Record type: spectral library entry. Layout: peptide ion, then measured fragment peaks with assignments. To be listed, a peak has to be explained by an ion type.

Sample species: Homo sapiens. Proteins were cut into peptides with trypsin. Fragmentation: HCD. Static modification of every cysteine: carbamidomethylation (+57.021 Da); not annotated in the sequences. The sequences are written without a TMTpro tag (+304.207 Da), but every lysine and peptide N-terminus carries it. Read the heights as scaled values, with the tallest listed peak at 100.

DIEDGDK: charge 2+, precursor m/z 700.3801
m/z 305.2154 (37) cleaved tag
m/z 420.2424 (100) b1
m/z 451.3210 (82) y1
m/z 505.3321 (12) a2
m/z 533.3264 (28) b2
m/z 566.3458 (11) y2
m/z 623.3691 (78) y3
m/z 634.3714 (7) a3
m/z 662.3687 (37) b3
m/z 691.3774 (5) prec-18^2+
m/z 691.8818 (5) prec-18^2+ M+1
m/z 738.3956 (29) y4
m/z 777.3950 (91) b4
m/z 834.4172 (10) b5
m/z 867.4393 (23) y5
m/z 949.4424 (57) b6
m/z 980.5222 (30) y6
ID confidence: 0.98

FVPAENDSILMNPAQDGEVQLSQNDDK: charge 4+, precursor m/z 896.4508
m/z 141.1020 (4) int PA-28
m/z 169.0969 (6) int PA
m/z 212.1026 (4) int NP
m/z 216.0975 (6) int SQ
m/z 226.0815 (4) int EN-18
m/z 228.1342 (5) int VQ
m/z 230.0771 (4) int ND
m/z 244.0923 (4) int EN
m/z 246.0904 (4) int MN
m/z 297.1554 (12) int PAQ
m/z 298.1391 (8) int PAE
m/z 302.0980 (4) int DGE
m/z 305.2145 (9) cleaved tag
m/z 412.1813 (17) int PAEN
m/z 430.1567 (3) int AEND
m/z 451.3204 (29) y1
m/z 452.2829 (17) b1
m/z 523.3573 (4) a2
m/z 527.2083 (14) int PAEND
m/z 551.3511 (100) b2
m/z 566.3466 (19) y2
m/z 598.2452 (11) int PAQDGE
m/z 614.2421 (4) int PAENDS
m/z 681.3735 (17) y3
m/z 719.4406 (25) b4
m/z 778.3924 (4) y4-17
m/z 795.4152 (26) y4
m/z 848.4833 (26) b5
m/z 906.4480 (8) y5-17
m/z 923.4742 (9) y5
m/z 962.5262 (6) b6
m/z 974.4811 (3) y15^2+
m/z 993.4844 (4) y6-17
m/z 1010.5059 (24) y6
m/z 1077.5535 (7) b7
m/z 1123.5889 (10) y7
m/z 1146.5726 (24) b8-18
m/z 1164.5829 (14) b8
m/z 1234.6274 (4) y8-17
m/z 1251.6538 (5) y8
m/z 1259.6555 (4) b9-18
m/z 1277.6677 (10) b9
m/z 1350.7128 (4) y9
m/z 1390.7484 (5) b10
ID confidence: 0.99

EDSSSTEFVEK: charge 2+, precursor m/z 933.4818
m/z 120.0806 (15) imm F
m/z 305.2154 (51) cleaved tag
m/z 406.2611 (16) a1
m/z 434.2578 (71) b1
m/z 451.3203 (100) y1
m/z 549.2841 (90) b2
m/z 562.3520 (10) y2-18
m/z 580.3627 (85) y2
m/z 636.3151 (28) b3
m/z 679.4307 (40) y3
m/z 695.3506 (10) a4
m/z 723.3455 (30) b4
m/z 792.3693 (10) b5-18
m/z 810.3801 (29) b5
m/z 826.5007 (38) y4
m/z 883.4329 (8) a6
m/z 893.4148 (11) b6-18
m/z 894.4249 (11) b6-18 M+1
m/z 911.4304 (16) b6
m/z 955.5419 (14) y5
m/z 1012.4795 (9) a7
m/z 1022.4514 (10) b7-18
m/z 1040.4675 (70) b7
m/z 1056.5878 (8) y6
m/z 1143.6302 (8) y7
m/z 1159.5449 (14) a8
m/z 1187.5389 (47) b8
m/z 1286.6056 (23) b9
m/z 1317.6796 (11) y9
m/z 1415.6564 (14) b10
ID confidence: 0.99

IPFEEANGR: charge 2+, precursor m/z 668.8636
m/z 112.0870 (6) imm R-17
m/z 158.0923 (10) y1-17
m/z 175.1190 (14) y1
m/z 215.1138 (3) y2-17
m/z 217.1333 (7) int PF-28
m/z 232.1408 (6) y2
m/z 245.1288 (8) int PF
m/z 277.1172 (3) int FE
m/z 305.2153 (30) cleaved tag
m/z 329.1571 (8) y3-17
m/z 346.1820 (4) y3
m/z 374.1707 (14) int PFE
m/z 390.3045 (43) a1
m/z 400.1933 (4) y4-17
m/z 417.2205 (27) y4
m/z 418.2996 (59) b1
m/z 503.2134 (11) int PFEE
m/z 528.2522 (3) y5-18
m/z 546.2617 (25) y5
m/z 574.2493 (9) int PFEEA
m/z 662.4206 (7) b3
m/z 675.3066 (5) y6
m/z 688.2914 (6) int PFEEAN
m/z 791.4634 (7) b4
m/z 822.3724 (5) y7
m/z 901.4119 (4) y8-18
m/z 902.3992 (14) y8-17
m/z 919.4250 (100) y8
m/z 991.5368 (2) b6
ID confidence: 0.99

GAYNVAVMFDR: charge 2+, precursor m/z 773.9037
m/z 112.0868 (7) imm R-17
m/z 120.0807 (16) imm F
m/z 136.0754 (11) imm Y
m/z 158.0919 (9) y1-17
m/z 175.1186 (100) y1
m/z 273.1189 (9) y2-17
m/z 305.2152 (24) cleaved tag
m/z 362.2352 (8) b1
m/z 420.1870 (10) y3-17
m/z 433.2734 (11) b2
m/z 437.2144 (5) y3
m/z 568.2537 (12) y4
m/z 596.3361 (9) b3
m/z 667.3195 (7) y5
m/z 710.3787 (44) b4
m/z 738.3599 (11) y6
m/z 781.4503 (7) a5
m/z 809.4463 (16) b5
m/z 880.4830 (21) b6
m/z 934.4449 (7) y8-17
m/z 951.4672 (8) y8
m/z 979.5565 (12) b7
ID confidence: 0.99

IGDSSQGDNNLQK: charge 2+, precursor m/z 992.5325
m/z 305.2150 (62) cleaved tag
m/z 390.3039 (47) a1
m/z 418.2991 (77) b1
m/z 451.3205 (100) y1
m/z 475.3212 (15) b2
m/z 561.3713 (6) y2-18
m/z 562.3524 (18) a3
m/z 579.3785 (61) y2
m/z 590.3467 (96) b3
m/z 649.3873 (8) a4
m/z 677.3804 (25) b4
m/z 692.4624 (36) y3
m/z 736.4138 (9) a5
m/z 746.4037 (8) b5-18
m/z 764.4116 (24) b5
m/z 806.5059 (24) y4
m/z 864.4788 (11) a6
m/z 874.4609 (7) b6-18
m/z 892.4691 (31) b6
m/z 903.5266 (6) y5-17
m/z 920.5464 (42) y5
m/z 949.4896 (10) b7
m/z 983.5344 (8) prec-18^2+
m/z 984.0242 (21) prec-17^2+
m/z 1035.5723 (10) y6
m/z 1064.5154 (51) b8
m/z 1092.5946 (31) y7
m/z 1178.5569 (23) b9
m/z 1220.6620 (6) y8
m/z 1264.6108 (7) a10
m/z 1275.5848 (7) b10-17
m/z 1292.5991 (42) b10
m/z 1307.6959 (9) y9
m/z 1377.6935 (16) y10-17
m/z 1388.6580 (6) b11-17
m/z 1394.7172 (22) y10
m/z 1405.6853 (26) b11
m/z 1516.7281 (5) b12-17
m/z 1533.7441 (17) b12
m/z 1549.7557 (6) y12-17
m/z 1566.7628 (18) y12
ID confidence: 0.99